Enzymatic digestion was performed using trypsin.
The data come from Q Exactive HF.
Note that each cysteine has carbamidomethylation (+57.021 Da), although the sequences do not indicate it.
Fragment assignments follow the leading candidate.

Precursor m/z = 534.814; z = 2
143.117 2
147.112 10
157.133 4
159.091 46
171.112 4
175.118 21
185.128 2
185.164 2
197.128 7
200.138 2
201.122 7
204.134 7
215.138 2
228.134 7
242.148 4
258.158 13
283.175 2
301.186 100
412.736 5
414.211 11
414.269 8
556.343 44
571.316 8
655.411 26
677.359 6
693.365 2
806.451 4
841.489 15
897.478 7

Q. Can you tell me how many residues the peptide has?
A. 11 residues long.

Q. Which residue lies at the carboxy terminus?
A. It is lysine (K).

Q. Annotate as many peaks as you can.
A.
301.19,y3
159.09,immonium W
556.34,y6
655.41,y7
841.49,y8
414.21,b4
147.11,y1
414.27,y4
204.13,y2
228.13,b3
412.74,y8-NH3++
242.15,VAA internal
157.13,AL-CO internal
171.11,GI internal
143.12,GI-CO internal
283.18,y3-H2O
200.14,a3
185.13,AL internal

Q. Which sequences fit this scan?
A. GGIWVAALPGK
Confidence in the match: 99%
Next best: none